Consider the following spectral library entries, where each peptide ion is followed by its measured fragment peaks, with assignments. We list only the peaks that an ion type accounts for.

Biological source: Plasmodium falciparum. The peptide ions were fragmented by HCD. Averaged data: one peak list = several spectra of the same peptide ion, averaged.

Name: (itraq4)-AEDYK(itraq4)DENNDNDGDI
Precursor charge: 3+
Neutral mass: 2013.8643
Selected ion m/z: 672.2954
No.	m/z	I	ion
1	132.101	68	y1
2	230.075	7	internal-ND
3	247.128	22	y2
4	288.081	8	internal-DGD
5	448.240	31	b5++
6	460.213	35	b3
7	505.753	28	b6++
8	570.274	25	b7++
9	627.294	28	b8++
10	684.316	27	b9++
11	733.318	8	b10-NH3++
12	741.827	50	b10++
13	790.337	9	b11-NH3++
14	798.843	22	b11++
15	847.850	12	b12-NH3++
16	856.363	33	b12++
17	933.871	38	b14-NH3++
18	942.384	69	b14++
19	942.884	100	b14++ 13C
20	1010.493	12	b6
Confidence: 99%

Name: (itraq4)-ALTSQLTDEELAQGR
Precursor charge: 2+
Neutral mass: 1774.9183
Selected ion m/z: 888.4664
No.	m/z	I	ion
1	145.108	43	intact tag
2	158.092	14	y1-NH3
3	175.119	14	y1
4	216.145	27	b1
5	329.231	18	b2
6	360.199	23	y3
7	402.283	11	a3
8	412.267	82	b3-H2O
9	430.278	13	b3
10	431.236	46	y4
11	499.300	28	b4-H2O
12	517.310	20	b4
13	544.321	72	y5
14	617.371	26	a5
15	627.359	73	b5-H2O
16	645.369	88	b5
17	673.363	44	y6
18	758.453	42	b6
19	802.406	100	y7
20	879.459	34	precursor-H2O++
21	879.956	53	precursor-NH3++
22	917.430	38	y8
23	974.531	10	b8
24	1018.480	55	y9
25	1131.563	17	y10
Confidence: 99%

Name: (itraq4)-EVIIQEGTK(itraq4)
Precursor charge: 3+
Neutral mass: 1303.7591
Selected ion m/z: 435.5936
No.	m/z	I	ion
1	101.072	22	imm(Q)
2	102.055	11	imm(E)
3	131.082	2	internal-GT-CO
4	145.109	28	intact tag
5	159.077	2	internal-GT
6	187.631	3	y2-H2O++
7	216.142	7	y3-H2O++
8	240.100	3	internal-QE-H2O
9	242.152	3	internal-IQ
10	246.158	9	a1
11	258.111	3	internal-QE
12	274.154	45	b1
13	291.217	63	y1
14	344.694	5	y5-H2O++
15	345.228	11	a2
16	373.223	100	b2
17	374.255	4	y2-H2O
18	392.266	16	y2
19	431.277	11	y3-H2O
20	449.288	37	y3
21	458.314	16	a3
22	486.309	85	b3
23	560.321	13	y4-H2O
24	578.332	12	y4
25	599.394	11	b4
26	689.365	9	y5-NH3
Confidence: 99%

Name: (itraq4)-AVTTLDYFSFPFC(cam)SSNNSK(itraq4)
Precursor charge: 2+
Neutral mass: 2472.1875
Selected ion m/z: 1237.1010
No.	m/z	I	ion
1	136.076	54	imm(Y)
2	145.109	44	intact tag
3	188.151	11	a1
4	216.146	28	b1
5	291.216	100	y1
6	315.216	25	b2
7	378.249	22	y2
8	388.270	15	a3
9	398.254	19	b3-H2O
10	416.265	14	b3
11	492.292	12	y3
12	499.303	24	b4-H2O
13	517.315	14	b4
14	606.334	9	y4
15	693.372	10	y5
16	745.425	44	b6
17	780.407	9	y6
18	1184.553	21	y9
Confidence: 99%

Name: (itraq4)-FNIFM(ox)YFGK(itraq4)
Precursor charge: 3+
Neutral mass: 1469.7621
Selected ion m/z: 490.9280
No.	m/z	I	ion
1	136.076	53	imm(Y)
2	145.108	10	intact tag
3	248.157	2	y3++
4	291.216	29	y1
5	292.179	6	b1
6	348.237	100	y2
7	388.215	3	b2-H2O
8	406.222	53	b2
9	469.597	5	precursor-CH4SO+++
10	495.306	53	y3
11	519.306	95	b3
12	638.380	8	a4
13	658.370	27	y4
14	666.375	37	b4
15	741.408	6	y5-CH4SO
16	749.413	5	b5-CH4SO
17	813.411	14	b5
Confidence: 99%